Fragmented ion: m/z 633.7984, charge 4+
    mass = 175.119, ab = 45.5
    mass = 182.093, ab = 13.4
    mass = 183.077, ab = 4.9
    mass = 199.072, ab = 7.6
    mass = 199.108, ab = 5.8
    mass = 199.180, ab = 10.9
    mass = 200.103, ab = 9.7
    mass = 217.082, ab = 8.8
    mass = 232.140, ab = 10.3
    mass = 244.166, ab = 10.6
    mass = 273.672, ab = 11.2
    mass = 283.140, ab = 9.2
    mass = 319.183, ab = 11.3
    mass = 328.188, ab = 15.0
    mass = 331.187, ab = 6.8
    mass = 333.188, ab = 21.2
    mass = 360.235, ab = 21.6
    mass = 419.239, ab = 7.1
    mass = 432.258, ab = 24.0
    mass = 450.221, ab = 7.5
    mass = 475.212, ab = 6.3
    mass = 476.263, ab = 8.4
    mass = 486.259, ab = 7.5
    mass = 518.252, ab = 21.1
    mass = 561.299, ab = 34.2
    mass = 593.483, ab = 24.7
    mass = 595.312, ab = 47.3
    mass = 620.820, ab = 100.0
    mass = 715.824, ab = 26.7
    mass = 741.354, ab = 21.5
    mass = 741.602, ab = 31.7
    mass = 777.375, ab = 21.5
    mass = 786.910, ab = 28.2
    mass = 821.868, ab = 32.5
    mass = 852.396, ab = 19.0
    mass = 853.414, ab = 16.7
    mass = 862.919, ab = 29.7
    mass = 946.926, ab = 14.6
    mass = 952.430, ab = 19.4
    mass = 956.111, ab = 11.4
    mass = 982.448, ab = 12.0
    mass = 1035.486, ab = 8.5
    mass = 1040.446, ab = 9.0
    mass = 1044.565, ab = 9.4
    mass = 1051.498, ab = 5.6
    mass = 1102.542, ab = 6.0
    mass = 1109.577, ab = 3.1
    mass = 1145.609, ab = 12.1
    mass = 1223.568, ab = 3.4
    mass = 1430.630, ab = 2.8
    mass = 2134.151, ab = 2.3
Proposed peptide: FEKEGTRGHQMEPDLSEEVSAR (highly likely)
Mods: none; Molecular formula: C105H166N32O39S; Matched intensity: 25%; Bonds covered: 7 of 21; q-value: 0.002; Species: Mus musculus; Measured neutral mass: 2531.164 Da; Order not shown by the fragments: F1-E12, P13-D14, S16-E17, S20-A21
Peaks accounted for: y(1) (175.119) | y(3) (333.188) | y(4) (432.258) | y(5) (561.299) | y(7) (777.375) | y(10) (1102.542) | b(12) (1430.630) | b(12) 2+ (715.824) | b(14) 2+ (821.868)

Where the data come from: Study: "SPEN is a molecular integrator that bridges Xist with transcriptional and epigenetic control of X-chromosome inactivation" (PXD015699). Sample from Mus musculus. Proteins were proteolysed with trypsin. Setup: Q Exactive HF-X, HCD.